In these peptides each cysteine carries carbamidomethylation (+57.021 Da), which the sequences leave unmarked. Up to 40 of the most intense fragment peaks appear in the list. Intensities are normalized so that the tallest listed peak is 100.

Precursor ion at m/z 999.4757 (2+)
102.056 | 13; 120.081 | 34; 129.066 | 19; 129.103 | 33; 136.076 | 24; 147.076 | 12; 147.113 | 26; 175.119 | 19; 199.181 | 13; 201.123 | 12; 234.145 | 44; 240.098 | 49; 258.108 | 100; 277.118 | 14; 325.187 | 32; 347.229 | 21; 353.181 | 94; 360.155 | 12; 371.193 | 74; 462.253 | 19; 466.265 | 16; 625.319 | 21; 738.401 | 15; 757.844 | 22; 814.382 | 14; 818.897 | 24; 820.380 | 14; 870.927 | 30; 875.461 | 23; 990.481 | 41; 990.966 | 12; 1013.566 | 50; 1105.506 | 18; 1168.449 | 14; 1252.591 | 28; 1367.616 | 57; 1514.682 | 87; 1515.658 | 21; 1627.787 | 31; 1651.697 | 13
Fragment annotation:
y1: 147.113
y2: 234.145
y3: 347.229
y4: 462.253
y5: 625.319
y6: 738.401
y7: 875.461
y8: 990.481
y9: 1105.506
y10: 1252.591
y11: 1367.616
y12: 1514.682
y12²⁺: 757.844
y13: 1627.787
y13²⁺: 814.382
y14²⁺: 870.927
b2: 258.108
b3: 371.193
y1-H2O: 129.103
b2-H2O: 240.098
b3-H2O: 353.181
b4-H2O: 466.265
a1: 102.056
precursor-NH3²⁺: 990.966
internal IS: 201.123
immonium F: 120.081
immonium Y: 136.076
Suggested sequence: EQLLFDFDDHLYDISK
Est. probability: 99%
Modifications: none; Calculated monoisotopic mass: 1996.9418 Da; Precursor mass error: -2.5 ppm; Cleavages seen: 14 of 15; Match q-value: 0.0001; Protein match: MPN domain-containing protein (Mp_1g22620, A0AAF6AT66); Residues: 184-199; Species: Marchantia polymorpha; Precursor neutral mass: 1996.937 Da

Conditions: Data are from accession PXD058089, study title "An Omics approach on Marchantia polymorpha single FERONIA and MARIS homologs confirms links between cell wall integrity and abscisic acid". Sample species: Marchantia polymorpha. Experimental condition: run type: fraction series; material: thallus with rhizoids; pooled conditions: Tak-1, Tak-2, Mpfer-1, Mpmri-1; extract: strong cation exchange fractionation; fraction: SCX fraction 7. Digestion protease: trypsin. Instrument: Q Exactive Plus (fragmentation by HCD).